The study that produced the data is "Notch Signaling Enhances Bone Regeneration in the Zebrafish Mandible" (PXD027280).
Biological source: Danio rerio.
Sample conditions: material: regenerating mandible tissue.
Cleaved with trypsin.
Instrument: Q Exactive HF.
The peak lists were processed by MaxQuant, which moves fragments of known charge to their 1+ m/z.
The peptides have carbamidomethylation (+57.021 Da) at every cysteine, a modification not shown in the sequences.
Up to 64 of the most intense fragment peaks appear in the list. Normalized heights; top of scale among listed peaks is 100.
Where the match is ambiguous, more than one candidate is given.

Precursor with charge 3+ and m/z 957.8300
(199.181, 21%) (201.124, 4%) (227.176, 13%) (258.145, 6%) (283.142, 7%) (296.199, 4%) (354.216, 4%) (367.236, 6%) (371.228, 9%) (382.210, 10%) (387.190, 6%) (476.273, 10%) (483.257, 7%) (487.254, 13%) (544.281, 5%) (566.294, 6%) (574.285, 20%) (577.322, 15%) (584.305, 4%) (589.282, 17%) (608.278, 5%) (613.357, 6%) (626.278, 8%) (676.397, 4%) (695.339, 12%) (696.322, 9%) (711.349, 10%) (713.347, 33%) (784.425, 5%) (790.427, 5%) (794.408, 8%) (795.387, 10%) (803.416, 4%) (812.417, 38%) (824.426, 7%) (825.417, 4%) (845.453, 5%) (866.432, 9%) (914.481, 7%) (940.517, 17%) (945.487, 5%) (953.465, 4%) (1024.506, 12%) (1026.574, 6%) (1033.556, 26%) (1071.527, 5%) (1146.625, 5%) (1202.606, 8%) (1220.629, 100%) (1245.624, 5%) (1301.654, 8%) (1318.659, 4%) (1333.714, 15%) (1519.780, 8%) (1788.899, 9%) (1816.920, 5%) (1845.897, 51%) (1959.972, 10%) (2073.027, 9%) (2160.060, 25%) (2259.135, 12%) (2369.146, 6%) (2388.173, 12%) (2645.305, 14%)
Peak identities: y4 (487.25) | y5 (574.29) | y6 (711.35) | y7 (824.43) | y8 (953.47) | y9 (1024.51) | y11 (1220.63) | y12 (1333.71) | y14 (1519.78) | y16(2+) (866.43) | y18 (1845.90) | y20 (2073.03) | y21 (2160.06) | y22 (2259.14) | y23 (2388.17) | y26 (2645.31) | b2 (227.18) | b6 (613.36) | b10 (1026.57) | y2-H2O (258.15) | y11-H2O (1202.61) | y21-H2O(2+) (1071.53) | b3-H2O (296.20) | b4-H2O (367.24) | a2 (199.18) | int(LS) (201.12) | int(LSAV) (371.23) | int(SAVE) (387.19)
Top hit: ILSAVEVSNIGGPDGELPVAELHSPNEK
Certainty: 0.99
Elemental formula: C125H203N33O44
Monoisotopic mass: 2870.4662 Da
Precursor error: +0.7 ppm
Share of listed intensity explained: 55%
Backbone bonds with an ion: 16 of 27
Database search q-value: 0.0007
Taxon: Danio rerio